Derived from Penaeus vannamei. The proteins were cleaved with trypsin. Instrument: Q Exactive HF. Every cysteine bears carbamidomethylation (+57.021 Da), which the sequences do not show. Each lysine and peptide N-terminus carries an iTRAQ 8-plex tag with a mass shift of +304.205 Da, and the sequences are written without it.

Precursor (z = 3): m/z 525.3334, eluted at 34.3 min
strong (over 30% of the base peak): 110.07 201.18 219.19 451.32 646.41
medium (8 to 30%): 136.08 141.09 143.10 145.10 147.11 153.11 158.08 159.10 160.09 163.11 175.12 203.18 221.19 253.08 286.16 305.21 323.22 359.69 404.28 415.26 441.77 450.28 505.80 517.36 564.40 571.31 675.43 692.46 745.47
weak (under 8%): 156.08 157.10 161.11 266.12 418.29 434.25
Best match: VLEVHQLK, 99%
Molecular formula: C58[13C]14H124N18[15N]2O18 | Monoisotopic mass: 1572.9813 Da | Error: -1.8 ppm | Explained intensity: 51% | Backbone bonds with an ion: 7 of 7 | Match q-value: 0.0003 | Protein match: TBC1 domain family member 15 (C7M84_015840, A0A423SPN3) | Protein's organism: Penaeus vannamei | Neutral mass: 1572.978 Da | Order not shown by the fragments: none
Annotation: imm H 110.07, int HQ 266.12, intact tag 305.21, b1 404.28, y4++ 415.26, b5++ 441.77, y1 451.32, b6++ 505.80, b2 517.36, y2 564.40, b3 646.41, y3-NH3 675.43, y3 692.46, b4 745.47